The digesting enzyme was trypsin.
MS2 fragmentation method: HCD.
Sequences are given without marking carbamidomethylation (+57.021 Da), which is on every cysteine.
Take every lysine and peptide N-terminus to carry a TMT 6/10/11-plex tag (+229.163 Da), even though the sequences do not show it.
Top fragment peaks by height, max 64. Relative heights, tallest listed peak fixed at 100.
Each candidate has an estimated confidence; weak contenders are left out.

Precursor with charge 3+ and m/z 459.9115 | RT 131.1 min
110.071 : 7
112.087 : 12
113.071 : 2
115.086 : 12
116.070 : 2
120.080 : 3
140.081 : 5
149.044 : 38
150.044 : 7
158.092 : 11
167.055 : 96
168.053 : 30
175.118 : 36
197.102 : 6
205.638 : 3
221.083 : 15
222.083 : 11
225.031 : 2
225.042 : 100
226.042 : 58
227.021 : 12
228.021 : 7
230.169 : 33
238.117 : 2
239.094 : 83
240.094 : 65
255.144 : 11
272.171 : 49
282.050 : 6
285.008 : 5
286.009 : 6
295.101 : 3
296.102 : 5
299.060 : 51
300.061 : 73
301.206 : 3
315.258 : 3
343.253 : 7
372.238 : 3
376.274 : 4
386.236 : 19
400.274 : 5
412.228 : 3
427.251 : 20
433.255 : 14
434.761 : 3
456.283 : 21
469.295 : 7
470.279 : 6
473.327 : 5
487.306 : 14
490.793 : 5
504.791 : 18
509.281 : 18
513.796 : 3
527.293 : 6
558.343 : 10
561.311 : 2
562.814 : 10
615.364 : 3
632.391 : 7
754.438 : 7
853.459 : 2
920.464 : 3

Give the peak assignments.
175.118 -> y1 +R, 272.171 -> y2 +P, 343.253 -> b1 +I, 400.274 -> b2 +G, 487.306 -> b3 +S, 558.343 -> b4 +A, 615.364 -> b5 +G, 386.236 -> b6++ +R, 434.761 -> b7++ +P, 470.279 -> b8++ +A, 158.092 -> y1-NH3, 255.144 -> y2-NH3, 412.228 -> y4-H3PO4, 509.281 -> y5-H3PO4, 469.295 -> b3-H2O, 754.438 -> b6-NH3, 504.791 -> b9-H3PO4++, 315.258 -> a1, 427.251 -> prec-H3PO4+++, 112.087 -> imm(R-NH3), 230.169 -> tag ion

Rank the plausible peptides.
1. IGSAGRPAS[Phospho]PR 99%

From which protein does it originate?
Calcium-transporting ATPase (CHLRE_02g145100v5, A0A2K3E3U6), residues 1141 to 1151.